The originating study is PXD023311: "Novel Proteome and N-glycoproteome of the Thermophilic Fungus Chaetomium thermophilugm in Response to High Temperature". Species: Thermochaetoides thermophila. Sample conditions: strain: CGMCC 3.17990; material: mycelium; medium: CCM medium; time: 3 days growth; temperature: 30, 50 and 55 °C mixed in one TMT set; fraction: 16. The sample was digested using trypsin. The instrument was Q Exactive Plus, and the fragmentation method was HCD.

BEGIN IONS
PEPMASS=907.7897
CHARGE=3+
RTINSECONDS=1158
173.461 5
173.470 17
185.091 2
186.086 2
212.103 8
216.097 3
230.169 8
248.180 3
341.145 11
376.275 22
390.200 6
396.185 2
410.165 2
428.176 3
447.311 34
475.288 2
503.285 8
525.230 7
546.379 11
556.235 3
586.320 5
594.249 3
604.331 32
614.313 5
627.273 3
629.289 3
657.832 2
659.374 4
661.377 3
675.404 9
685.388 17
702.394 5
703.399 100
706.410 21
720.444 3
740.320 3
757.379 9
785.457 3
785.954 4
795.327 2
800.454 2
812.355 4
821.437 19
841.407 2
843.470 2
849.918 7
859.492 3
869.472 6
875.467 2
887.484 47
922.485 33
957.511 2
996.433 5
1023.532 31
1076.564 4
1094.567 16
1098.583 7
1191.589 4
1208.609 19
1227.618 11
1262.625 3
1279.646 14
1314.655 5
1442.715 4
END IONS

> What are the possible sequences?
(+229.16)-C(+57.02)ITVPSPNESQANATTDC(+57.02)VAK(+229.16) [confident]

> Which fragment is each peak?
703.40 b4, 887.48 b6, 447.31 y2, 922.49 y6, 604.33 b3, 1023.53 y7, 376.28 y1, 706.41 y4, 821.44 y5, 1208.61 y9, 685.39 b4-H2O, 1094.57 y8, 1279.65 y10, 546.38 y3, 341.15 PNE internal, 1227.62 b9, 675.40 a4, 212.10 PN internal, 230.17 intact tag, 503.29 b2, 1098.58 b8, 525.23 PSPNE internal, 390.20 b1, 869.47 b6-H2O, 1314.66 b10, 586.32 b3-H2O, 1442.72 b11, 1191.59 y9-NH3, 1076.56 y8-H2O, 428.18 SPNE internal, 556.24 PNESQ internal, 859.49 a6, 627.27 PNESQA internal, 1262.63 y10-NH3, 216.10 SQ internal, 475.29 a2, 396.19 PSPN internal, 800.45 b5, 186.09 AN internal, 185.09 PS internal

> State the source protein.
Uncharacterized protein (CTHT_0053570, G0SDZ7, Chaetomium thermophilum), residues 54 to 74.